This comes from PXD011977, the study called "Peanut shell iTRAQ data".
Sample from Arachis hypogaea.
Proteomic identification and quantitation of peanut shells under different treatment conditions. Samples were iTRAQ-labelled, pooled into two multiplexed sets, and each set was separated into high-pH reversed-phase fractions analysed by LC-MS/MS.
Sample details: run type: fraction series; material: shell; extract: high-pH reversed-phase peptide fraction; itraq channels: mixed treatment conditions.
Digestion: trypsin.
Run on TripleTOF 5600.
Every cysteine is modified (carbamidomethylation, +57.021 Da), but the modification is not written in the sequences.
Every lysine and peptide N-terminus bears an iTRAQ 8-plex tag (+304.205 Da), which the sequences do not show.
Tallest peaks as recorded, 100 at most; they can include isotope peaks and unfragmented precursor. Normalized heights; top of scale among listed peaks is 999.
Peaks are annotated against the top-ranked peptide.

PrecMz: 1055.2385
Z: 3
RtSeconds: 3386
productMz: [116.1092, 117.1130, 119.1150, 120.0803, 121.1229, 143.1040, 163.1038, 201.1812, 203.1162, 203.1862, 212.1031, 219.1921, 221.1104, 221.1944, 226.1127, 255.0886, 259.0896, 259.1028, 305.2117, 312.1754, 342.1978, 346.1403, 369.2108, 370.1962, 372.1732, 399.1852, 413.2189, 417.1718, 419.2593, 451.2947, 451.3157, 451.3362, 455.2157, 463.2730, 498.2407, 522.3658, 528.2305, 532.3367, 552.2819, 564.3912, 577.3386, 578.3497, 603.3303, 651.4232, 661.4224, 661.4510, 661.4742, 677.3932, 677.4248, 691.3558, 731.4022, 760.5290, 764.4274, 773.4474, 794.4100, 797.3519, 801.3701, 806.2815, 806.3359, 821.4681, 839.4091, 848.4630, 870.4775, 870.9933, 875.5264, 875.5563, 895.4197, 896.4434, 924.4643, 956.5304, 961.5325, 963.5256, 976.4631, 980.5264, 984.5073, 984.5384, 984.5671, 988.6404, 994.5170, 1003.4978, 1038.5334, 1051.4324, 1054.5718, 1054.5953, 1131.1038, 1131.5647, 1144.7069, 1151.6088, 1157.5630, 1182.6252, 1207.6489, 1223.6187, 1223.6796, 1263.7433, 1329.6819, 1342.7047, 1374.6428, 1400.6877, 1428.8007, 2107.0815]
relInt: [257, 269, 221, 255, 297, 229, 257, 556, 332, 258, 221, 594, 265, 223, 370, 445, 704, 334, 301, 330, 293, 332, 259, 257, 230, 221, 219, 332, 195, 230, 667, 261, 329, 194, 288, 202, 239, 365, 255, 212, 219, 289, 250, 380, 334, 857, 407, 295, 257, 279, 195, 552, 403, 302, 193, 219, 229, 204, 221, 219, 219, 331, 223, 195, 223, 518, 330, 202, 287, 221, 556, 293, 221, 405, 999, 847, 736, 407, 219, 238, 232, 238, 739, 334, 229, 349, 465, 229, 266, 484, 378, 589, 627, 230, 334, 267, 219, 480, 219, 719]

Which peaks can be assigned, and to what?
y1 +K	451.32
y2 +L	564.39
y3 +P	661.45
y4 +V	760.53
y5 +D	875.56
y6 +L	988.64
y8 +GV	1144.71
b3 +SSV	578.35
b4 +V	677.42
b6 +SG	821.47
b7 +Y	984.54
b9 +PT	1182.63
b10 +M[Oxidation]	1329.68
b11 +A	1400.69
whole tag	305.21
tag reporter	116.11
tag reporter	117.11
tag reporter	119.12
tag reporter	121.12

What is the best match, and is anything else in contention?
SSVVSGYPTM[Oxidation]AMEEMVGVLDVPLK
Estimated confidence: 0.90
Alternatives: SSVVSGYPTMAM[Oxidation]EEMVGVLDVPLK, probability 0.05
Positional isomers that this scan does not fully resolve.

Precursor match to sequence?
That is an error of +14.6 ppm, since the calculated m/z is 1055.2231.